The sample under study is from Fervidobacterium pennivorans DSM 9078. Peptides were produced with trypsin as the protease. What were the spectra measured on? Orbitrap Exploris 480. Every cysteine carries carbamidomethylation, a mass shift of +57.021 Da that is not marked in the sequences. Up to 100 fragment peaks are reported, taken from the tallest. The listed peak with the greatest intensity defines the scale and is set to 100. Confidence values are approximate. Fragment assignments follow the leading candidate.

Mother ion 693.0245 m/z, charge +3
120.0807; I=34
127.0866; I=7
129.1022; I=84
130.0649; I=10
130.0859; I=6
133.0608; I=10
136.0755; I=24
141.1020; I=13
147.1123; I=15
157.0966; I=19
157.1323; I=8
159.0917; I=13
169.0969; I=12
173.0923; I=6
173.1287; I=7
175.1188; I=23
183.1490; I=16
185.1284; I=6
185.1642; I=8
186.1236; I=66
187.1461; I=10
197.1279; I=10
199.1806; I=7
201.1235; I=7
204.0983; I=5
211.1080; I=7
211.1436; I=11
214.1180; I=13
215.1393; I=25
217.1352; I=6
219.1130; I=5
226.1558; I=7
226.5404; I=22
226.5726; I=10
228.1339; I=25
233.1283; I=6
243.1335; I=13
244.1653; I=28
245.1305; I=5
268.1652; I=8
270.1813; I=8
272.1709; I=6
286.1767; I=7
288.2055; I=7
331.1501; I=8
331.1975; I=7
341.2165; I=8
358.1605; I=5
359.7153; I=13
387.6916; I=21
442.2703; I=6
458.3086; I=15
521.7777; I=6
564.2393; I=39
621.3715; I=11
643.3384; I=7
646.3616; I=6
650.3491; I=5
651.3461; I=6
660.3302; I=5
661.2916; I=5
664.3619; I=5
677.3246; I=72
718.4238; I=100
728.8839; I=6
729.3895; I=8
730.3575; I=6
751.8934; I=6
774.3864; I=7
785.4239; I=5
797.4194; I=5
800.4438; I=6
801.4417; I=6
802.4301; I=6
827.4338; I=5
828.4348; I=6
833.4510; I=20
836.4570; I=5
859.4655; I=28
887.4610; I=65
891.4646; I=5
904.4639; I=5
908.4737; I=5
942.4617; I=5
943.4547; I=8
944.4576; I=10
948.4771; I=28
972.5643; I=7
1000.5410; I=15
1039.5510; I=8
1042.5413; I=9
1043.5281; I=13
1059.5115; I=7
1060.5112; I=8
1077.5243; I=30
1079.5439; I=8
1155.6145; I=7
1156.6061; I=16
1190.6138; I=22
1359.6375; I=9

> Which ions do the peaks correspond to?
175.12 (y1 +R) | 288.21 (y2 +L) | 458.31 (y4 +GL) | 621.37 (y5 +Y) | 718.42 (y6 +P) | 359.72 (y6++) | 833.45 (y7 +D) | 948.48 (y8 +D) | 1077.52 (y9 +E) | 1190.61 (y10 +L) | 564.24 (b4) | 677.32 (b5 +I) | 387.69 (b6++ +P) | 887.46 (b7 +I) | 1000.54 (b8 +L) | 1359.64 (b11 +EDD) | 1059.51 (y9-H2O) | 643.34 (y11-H2O++) | 943.45 (b16-NH3++) | 859.47 (a7) | 358.16 (int. LED) | 136.08 (Y immonium) | 1060.51 (y9-H2O isotope)

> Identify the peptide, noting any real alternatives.
ERYDIPILEDDPYGLLR
Confidence in the match: 0.98
Competing matches: nothing close

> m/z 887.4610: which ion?
m/z 887.4610 is due to b7, that is, the first 7 residues (ERYDIPI), charge 1+.

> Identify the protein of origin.
Transcriptional regulator with HTH domain and aminotransferase domain (Ferpe_0343, H9UAE1), residues 204 to 220.